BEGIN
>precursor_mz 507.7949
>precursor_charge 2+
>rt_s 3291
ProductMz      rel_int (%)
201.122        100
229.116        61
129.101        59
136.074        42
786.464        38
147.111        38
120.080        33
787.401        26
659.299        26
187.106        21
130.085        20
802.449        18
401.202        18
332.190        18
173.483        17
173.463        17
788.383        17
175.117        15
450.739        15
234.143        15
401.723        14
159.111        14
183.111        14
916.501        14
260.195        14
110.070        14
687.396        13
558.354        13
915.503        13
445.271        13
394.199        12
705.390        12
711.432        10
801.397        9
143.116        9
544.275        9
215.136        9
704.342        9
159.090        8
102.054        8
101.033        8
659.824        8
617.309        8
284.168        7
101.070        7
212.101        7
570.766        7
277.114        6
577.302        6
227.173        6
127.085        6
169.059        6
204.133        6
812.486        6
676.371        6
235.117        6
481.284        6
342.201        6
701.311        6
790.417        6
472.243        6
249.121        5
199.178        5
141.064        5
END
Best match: VEVELLGQK, probability 99%
Calculated monoisotopic mass: 1013.5757 Da
Share of listed intensity explained: 42%
Cleavages seen: 7 of 8
Source protein: Dimethylglycine mitochondrial (ROHU_035421, A0A498MPE4)
Position in protein: 855-863
Measured neutral mass: 1013.575 Da
Residues whose order the peaks leave open: G7-Q8
Peak identities: y(1)+ (147.111), y(3)+ (332.190), y(4)+ (445.271), y(5)+ (558.354), y(6)+ (687.396), y(7)+ (786.464), y(8)+ (915.503), b(2)+ (229.116), y(1)-H2O+ (129.101), y(1)-NH3+ (130.085), a(2)+ (201.122), internal VEL (342.201), Imm-Q (101.070), Imm-E (102.054), y(8)+ M+1 (916.501)

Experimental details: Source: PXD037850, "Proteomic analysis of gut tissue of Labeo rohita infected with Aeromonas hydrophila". Organism of origin: Labeo rohita. Recorded for this sample: material: intestine tissue; treatment: vehicle (PBS injection); time: 48 hours post infection. Proteolysis: trypsin. The spectra come from Orbitrap Fusion, and fragmentation was by HCD.